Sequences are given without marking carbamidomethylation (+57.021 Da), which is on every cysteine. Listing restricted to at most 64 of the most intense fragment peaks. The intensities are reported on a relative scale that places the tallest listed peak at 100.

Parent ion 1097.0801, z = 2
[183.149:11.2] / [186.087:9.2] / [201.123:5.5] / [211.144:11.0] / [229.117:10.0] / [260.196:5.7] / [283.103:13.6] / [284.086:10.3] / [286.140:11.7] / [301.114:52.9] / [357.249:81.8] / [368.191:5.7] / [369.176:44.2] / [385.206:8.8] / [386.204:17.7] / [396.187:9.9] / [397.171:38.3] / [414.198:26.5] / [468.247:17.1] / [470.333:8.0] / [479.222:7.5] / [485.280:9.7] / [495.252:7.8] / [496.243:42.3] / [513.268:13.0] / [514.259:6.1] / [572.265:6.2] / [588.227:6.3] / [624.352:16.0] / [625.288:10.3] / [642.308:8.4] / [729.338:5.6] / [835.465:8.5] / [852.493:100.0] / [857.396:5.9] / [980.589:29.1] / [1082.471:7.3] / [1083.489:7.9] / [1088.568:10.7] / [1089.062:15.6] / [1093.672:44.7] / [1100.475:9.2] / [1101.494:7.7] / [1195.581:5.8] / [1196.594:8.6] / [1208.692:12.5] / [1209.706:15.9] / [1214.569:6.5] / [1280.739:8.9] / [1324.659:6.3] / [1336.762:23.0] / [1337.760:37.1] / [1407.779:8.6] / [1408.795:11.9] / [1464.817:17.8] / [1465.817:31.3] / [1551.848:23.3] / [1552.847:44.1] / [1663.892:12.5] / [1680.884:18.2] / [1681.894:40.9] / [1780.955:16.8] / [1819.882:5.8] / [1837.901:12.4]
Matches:
#1 QGDIVESGAGADIKPGNNLPLK: 99%
Modified residues: none | Molecular formula: C94H157N27O33 | Monoisotopic mass: 2192.1437 Da | Precursor mass error: +0.9 ppm | Intensity explained: 71% | Cleavages seen: 14 of 21 | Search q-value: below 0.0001 | From protein: 50S ribosomal protein L2 (rplB, A0ACD4B3S3)
Assignments: y(2) +LK at 260.196; y(3) +P at 357.249; y(4) +L at 470.333; y(8) at 852.493; y(9) +K at 980.589; y(10) +I at 1093.672; y(11) +D at 1208.692; y(13) +GA at 1336.762; y(15) +GA at 1464.817; y(16) +S at 1551.848; y(17) +E at 1680.884; b(2) +QG at 186.087; b(3) +D at 301.114; b(4) +I at 414.198; b(5) +V at 513.268; b(6) +E at 642.308; b(7) +S at 729.338; b(9) +GA at 857.396; b(12) +GAD at 1100.475; y(8)-NH3 at 835.465; b(3)-H2O at 283.103; b(3)-NH3 at 284.086; b(4)-H2O at 396.187; b(4)-NH3 at 397.171; b(5)-H2O at 495.252; b(5)-NH3 at 496.243; b(6)-NH3 at 625.288; b(12)-H2O at 1082.471; b(19)-NH3 at 1819.882; a(4) at 386.204; prec-NH3++ at 1088.568; internal LP-CO at 183.149; internal DI-CO at 201.123; internal LP at 211.144; internal DI at 229.117; internal GDI at 286.140; internal GDIV at 385.206; prec-NH3++ isotope at 1089.062; y(13) isotope at 1337.760; y(15) isotope at 1465.817

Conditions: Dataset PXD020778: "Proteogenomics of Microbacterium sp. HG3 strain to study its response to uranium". The analysed material came from Microbacterium sp. The sample: strain: HG3. The enzyme used for digestion was trypsin. The mass spectrometer was Q Exactive HF.